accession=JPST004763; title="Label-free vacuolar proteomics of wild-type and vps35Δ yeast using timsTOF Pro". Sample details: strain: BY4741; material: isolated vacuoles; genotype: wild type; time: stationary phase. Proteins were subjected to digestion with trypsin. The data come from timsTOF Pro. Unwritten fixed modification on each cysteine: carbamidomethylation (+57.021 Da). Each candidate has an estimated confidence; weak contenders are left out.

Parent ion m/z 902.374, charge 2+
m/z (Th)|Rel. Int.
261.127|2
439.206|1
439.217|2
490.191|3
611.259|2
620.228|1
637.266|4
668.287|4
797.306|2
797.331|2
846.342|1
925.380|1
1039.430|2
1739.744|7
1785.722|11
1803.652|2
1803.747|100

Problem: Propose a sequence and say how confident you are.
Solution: IM(+15.99)DNFQNQEGGDYEK
Match probability: 99%
Lower-ranked matches: none

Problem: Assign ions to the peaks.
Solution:
b(2): 261.127
y(3): 439.217
b(4): 490.191
y(5): 611.259
b(5)-NH3: 620.228
b(5): 637.266
y(6): 668.287
y(7): 797.331
y(8): 925.380
y(9): 1039.430
parent: 1803.747

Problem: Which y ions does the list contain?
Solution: y3, y5, y6, y7, y8 and y9.

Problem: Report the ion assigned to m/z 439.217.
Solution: Identity of m/z 439.217: y(3) - the last 3 residues (YEK), charge 1+.